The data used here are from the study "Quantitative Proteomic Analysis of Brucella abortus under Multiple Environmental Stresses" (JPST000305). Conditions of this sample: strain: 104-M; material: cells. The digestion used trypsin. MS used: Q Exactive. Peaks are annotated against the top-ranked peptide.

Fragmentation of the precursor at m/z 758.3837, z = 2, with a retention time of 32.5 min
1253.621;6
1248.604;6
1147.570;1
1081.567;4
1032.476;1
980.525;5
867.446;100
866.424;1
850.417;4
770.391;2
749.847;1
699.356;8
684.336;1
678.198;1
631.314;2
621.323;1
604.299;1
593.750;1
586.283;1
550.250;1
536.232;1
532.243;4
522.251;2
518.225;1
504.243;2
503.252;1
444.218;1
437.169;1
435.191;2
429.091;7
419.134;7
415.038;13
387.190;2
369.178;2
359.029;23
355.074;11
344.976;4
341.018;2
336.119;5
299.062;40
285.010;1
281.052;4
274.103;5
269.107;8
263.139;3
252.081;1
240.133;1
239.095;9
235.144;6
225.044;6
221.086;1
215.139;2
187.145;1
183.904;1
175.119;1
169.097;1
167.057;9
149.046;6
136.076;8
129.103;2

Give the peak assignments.
immonium Y = 136.076, PA internal = 169.097, y1 = 175.119, TI-CO internal = 187.145, TI internal = 215.139, a2 = 235.144, b2 = 263.139, GDT internal = 274.103, YGD internal = 336.119, GDTI internal = 387.190, b4 = 435.191, YGDT internal = 437.169, b5-H2O = 518.225, b5 = 536.232, b6-H2O = 631.314, y6 = 699.356, y7 = 770.391, y8-NH3 = 850.417, y8 = 867.446, y9 = 980.525, y10 = 1081.567, y12 = 1253.621

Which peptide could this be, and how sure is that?
VYGDTIPAPQNGQR
Confidence in the match: very strong

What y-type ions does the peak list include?
y1, y6, y7, y8, y9, y10 and y12.

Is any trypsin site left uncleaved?
Count: 0.